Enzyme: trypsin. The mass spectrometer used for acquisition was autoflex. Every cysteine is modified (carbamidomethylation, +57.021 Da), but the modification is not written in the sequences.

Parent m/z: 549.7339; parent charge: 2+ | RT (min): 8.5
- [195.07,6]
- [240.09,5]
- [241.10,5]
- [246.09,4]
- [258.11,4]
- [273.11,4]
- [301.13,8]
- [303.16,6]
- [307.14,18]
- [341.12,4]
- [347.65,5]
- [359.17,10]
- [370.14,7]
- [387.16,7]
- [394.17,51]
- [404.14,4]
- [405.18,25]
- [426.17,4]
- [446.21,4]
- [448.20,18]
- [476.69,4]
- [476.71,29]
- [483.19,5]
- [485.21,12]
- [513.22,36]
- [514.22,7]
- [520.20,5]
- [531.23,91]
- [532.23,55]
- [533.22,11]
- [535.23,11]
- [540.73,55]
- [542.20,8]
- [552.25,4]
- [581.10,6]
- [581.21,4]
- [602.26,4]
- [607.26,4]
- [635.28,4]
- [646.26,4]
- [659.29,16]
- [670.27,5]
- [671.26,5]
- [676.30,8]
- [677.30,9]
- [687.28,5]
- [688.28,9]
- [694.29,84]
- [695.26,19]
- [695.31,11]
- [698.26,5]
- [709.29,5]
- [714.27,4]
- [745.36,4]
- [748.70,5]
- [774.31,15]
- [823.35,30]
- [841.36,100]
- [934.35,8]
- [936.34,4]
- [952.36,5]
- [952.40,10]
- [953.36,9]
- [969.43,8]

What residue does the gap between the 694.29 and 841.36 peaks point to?
A gap of 147.07 fits phenylalanine (F), residue mass 147.07.

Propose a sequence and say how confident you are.
EQFYHSCK (99%)

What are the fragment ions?
240.09	b2-H2O+
258.11	b2+
307.14	y2+
347.65	y5++
387.16	b3-H2O+
394.17	y3+
405.18	b3+
448.20	FYH internal
485.21	y7++
513.22	y4-H2O+
531.23	y4+
540.73	precursor-H2O++
687.28	b5-H2O+
694.29	y5+
774.31	b6-H2O+
823.35	y6-H2O+
841.36	y6+
934.35	b7-H2O+
952.36	b7+
952.40	y7-NH3+
969.43	y7+